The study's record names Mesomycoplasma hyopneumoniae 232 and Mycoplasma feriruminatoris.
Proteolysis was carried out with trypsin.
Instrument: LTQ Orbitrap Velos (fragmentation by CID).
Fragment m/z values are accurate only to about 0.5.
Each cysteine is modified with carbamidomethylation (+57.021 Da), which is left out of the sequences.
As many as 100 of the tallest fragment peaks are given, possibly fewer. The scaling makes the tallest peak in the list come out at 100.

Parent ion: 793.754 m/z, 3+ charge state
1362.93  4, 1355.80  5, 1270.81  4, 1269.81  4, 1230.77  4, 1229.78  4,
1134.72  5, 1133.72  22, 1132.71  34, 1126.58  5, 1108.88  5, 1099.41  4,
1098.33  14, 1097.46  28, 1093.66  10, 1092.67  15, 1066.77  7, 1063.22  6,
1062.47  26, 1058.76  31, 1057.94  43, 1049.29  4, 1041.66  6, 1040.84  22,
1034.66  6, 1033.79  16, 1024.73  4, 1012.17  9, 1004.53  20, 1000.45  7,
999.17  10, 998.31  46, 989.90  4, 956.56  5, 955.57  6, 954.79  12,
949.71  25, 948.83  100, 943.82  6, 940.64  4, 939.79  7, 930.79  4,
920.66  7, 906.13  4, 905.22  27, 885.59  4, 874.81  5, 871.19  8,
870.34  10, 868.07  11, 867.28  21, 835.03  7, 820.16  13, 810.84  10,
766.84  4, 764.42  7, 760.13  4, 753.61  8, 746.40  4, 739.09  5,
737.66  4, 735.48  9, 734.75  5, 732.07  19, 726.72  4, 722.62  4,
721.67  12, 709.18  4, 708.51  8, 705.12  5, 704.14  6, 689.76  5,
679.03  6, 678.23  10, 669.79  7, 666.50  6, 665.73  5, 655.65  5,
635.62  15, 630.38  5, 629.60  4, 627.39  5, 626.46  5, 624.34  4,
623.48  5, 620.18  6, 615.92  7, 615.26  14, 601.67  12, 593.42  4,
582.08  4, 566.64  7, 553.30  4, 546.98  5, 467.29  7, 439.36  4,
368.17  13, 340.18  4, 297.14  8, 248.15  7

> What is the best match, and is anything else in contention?
QGAGAVYLNVHHPDILAFLDTK, probability 99%

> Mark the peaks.
248.15 (y2); 623.48 (y5); 920.66 (y8); 1132.71 (y10); 1269.81 (y11); 753.61 (y13++); 810.84 (y14++); 867.28 (y15++); 948.83 (y16++); 998.31 (y17++); 1033.79 (y18++); 1062.47 (y19++); 708.51 (y19+++); 1097.46 (y20++); 732.07 (y20+++); 297.14 (b4-NH3); 368.17 (b5-NH3); 615.26 (b12-H2O++); 635.62 (y11++ or b18+++); 1057.94 (b20-H2O++ or b20-NH3++); 1133.72 (y10 M+1); 1270.81 (y11 M+1)

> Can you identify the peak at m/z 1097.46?
m/z 1097.46 is y20++: the last 20 residues (AGAVYLNVHHPDILAFLDTK), charge 2+.

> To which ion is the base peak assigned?
The annotation at m/z 948.83 is y16++, which stands for the last 16 residues (YLNVHHPDILAFLDTK), charge 2+.

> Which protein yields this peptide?
Ribonucleoside-diphosphate reductase (nrdE, Q601P3, Mesomycoplasma hyopneumoniae), residues 253 to 274.